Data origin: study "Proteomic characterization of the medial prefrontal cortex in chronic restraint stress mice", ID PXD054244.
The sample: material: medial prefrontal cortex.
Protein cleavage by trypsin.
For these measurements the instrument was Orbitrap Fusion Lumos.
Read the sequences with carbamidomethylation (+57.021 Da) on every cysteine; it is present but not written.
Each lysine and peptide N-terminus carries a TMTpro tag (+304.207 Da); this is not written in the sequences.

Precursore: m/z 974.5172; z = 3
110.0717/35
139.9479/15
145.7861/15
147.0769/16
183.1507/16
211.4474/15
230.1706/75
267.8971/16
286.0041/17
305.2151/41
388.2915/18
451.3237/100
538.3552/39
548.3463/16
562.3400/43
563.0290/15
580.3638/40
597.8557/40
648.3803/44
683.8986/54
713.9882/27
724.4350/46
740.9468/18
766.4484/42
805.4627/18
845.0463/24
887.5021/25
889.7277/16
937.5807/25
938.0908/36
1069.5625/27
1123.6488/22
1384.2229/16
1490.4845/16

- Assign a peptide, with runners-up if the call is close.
  KQEEATALEEDSTDWEK (confidence 0.99)

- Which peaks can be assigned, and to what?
  451.3237  y1
683.8986  b7^2+
648.3803  b6^2+
562.3400  b4^2+
766.4484  y3
305.2151  whole tag
580.3638  y2
597.8557  b5^2+
1069.5625  y6

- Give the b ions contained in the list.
  b4, b5, b6 and b7.

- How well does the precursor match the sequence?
  From the calculated m/z, 974.5114, an error of +6.0 ppm follows.

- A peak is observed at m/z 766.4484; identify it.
  The ion y3 accounts for m/z 766.4484: the last 3 residues (WEK), charge 1+.